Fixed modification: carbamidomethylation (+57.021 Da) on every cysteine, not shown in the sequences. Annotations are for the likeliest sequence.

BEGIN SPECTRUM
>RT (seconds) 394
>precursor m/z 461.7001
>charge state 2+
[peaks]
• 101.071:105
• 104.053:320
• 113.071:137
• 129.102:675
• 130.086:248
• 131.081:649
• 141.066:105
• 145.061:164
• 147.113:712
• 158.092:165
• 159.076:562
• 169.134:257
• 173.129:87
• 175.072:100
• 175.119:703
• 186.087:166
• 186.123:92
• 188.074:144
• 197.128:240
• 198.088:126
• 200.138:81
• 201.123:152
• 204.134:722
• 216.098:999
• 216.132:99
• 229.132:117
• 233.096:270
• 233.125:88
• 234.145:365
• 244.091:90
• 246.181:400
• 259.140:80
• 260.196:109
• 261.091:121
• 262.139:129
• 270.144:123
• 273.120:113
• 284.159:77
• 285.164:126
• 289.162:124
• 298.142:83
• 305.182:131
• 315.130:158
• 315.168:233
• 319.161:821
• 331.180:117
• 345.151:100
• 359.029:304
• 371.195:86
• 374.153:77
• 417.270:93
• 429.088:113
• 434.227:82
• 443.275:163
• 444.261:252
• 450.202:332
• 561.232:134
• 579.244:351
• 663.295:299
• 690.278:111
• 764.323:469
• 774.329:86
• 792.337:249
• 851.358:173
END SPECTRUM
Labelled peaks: [(101.071, "Imm-Q"), (104.053, "Imm-M"), (129.102, "y1-H2O"), (130.086, "y1-NH3"), (131.081, "a2"), (141.066, "b2-H2O"), (145.061, "internal-SG"), (147.113, "y1"), (158.092, "internal-GQ-CO"), (159.076, "b2"), (186.087, "internal-GQ"), (186.123, "y2-H2O"), (198.088, "b3-H2O"), (204.134, "y2"), (216.098, "b3"), (233.096, "internal-EM-CO"), (261.091, "internal-EM"), (273.120, "internal-SGQ"), (315.130, "internal-GQE"), (319.161, "y3"), (345.151, "y6-H2O^2"), (374.153, "y7-NH3^2"), (450.202, "y4"), (561.232, "y5-H2O"), (579.244, "y5"), (690.278, "y6-NH3"), (764.323, "y7"), (851.358, "y8")]
Assignment: ASGQEMN[+0.9840]GK
Probability: 0.99
Modified residues: deamidation on N7
Elemental formula: C35H59N11O16S
Monoisotopic mass: 921.3862 Da
Precursor mass error: -0.6 ppm
Neutral mass: 921.386 Da

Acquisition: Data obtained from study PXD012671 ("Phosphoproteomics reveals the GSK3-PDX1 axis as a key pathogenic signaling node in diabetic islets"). Species listed for the study: Homo sapiens and Mus musculus. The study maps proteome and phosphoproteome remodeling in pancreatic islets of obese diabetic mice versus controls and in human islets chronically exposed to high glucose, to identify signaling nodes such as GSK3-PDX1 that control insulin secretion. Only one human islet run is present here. The protease used was trypsin. Instrument = Q Exactive; fragmentation = HCD.